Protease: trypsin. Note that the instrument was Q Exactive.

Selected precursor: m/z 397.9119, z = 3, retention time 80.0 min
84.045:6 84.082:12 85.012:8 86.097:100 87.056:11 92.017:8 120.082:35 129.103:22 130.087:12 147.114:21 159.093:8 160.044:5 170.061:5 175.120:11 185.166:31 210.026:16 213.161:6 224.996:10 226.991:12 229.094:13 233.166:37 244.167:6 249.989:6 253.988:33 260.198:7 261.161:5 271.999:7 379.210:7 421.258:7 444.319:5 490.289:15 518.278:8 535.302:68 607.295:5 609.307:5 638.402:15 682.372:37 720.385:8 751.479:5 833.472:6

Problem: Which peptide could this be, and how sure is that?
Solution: VLGGNLGHAIIK
How sure: very strong, 99%

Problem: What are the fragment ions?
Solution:
84.082,immonium K-17
86.097,immonium L/I
87.056,immonium N
129.103,y(1)-18
130.087,y(1)-17
147.114,y(1)
185.166,a(2)
213.161,b(2)
229.094,int GGN
260.198,y(2)
379.210,int LGHA
444.319,y(4)
490.289,y(10)^2
638.402,y(6)
751.479,y(7)

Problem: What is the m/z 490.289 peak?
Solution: The ion y(10)^2 gives the peak at m/z 490.289; it corresponds to the last 10 residues (GGNLGHAIIK), charge 2+.

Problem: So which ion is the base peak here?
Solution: The identity of the m/z 86.097 peak is immonium L/I: the immonium ion of leucine or isoleucine.